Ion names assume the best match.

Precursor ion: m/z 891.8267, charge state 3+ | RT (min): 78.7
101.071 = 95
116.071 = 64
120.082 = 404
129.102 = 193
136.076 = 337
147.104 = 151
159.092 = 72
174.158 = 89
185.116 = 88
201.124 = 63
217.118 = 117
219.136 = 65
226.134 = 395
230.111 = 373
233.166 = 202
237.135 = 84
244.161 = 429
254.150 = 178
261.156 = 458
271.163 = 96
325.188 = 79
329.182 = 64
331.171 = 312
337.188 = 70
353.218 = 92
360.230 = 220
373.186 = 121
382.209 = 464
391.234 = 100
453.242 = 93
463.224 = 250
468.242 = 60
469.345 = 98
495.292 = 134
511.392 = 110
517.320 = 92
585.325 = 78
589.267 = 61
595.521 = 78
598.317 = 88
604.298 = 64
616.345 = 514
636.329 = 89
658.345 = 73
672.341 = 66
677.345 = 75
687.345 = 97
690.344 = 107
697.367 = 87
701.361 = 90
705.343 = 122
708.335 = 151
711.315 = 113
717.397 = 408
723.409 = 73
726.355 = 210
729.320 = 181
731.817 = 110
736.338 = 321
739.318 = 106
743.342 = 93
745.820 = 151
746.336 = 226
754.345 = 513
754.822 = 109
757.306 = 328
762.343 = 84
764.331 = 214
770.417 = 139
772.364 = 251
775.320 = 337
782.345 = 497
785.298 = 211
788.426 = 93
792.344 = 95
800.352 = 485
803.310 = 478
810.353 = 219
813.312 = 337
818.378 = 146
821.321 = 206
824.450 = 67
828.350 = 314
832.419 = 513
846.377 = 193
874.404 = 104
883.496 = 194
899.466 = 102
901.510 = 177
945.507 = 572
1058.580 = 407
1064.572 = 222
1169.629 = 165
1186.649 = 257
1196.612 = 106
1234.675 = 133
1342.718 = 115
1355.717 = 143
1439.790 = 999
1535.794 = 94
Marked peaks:
- y3, 391.234
- y5, 616.345
- y6, 717.397
- y7, 832.419
- y8, 945.507
- y9, 1058.580
- y10, 1186.649
- y12, 1342.718
- y13, 1439.790
- b2, 261.156
- b3, 360.230
- b9, 788.426
- b10, 901.510
- b11, 1064.572
- b13, 1234.675
- y1-H2O, 129.102
- y10-NH3, 1169.629
- y10-NH3²⁺, 585.325
- b9-H2O, 770.417
- b10-H2O, 883.496
- a2, 233.166
- int. PGV, 254.150
- int. VAPG, 325.188
- int. AGSL, 329.182
- int. PQF, 373.186
- int. PGVQ, 382.209
- int. PGVQL, 495.292
- Q immonium, 101.071
- F immonium, 120.082
- Y immonium, 136.076
Likeliest peptide: FLVVGGAGSLYVAPGVQLIDTPQFPK
Match confidence: secure
Other contenders: -
Modified residues: none
Elemental formula: C127H197N29O34
Theoretical neutral mass: 2672.4578 Da
Mass error: +0.2 ppm
Intensity explained: 41%
Neutral mass: 2672.458 Da
Stretches of unproven order: F1-L2, V4-S9, V12-A13, G15-V16, P22-Q23, F24-K26

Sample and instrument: The protein sample was treated with trypsin for digestion.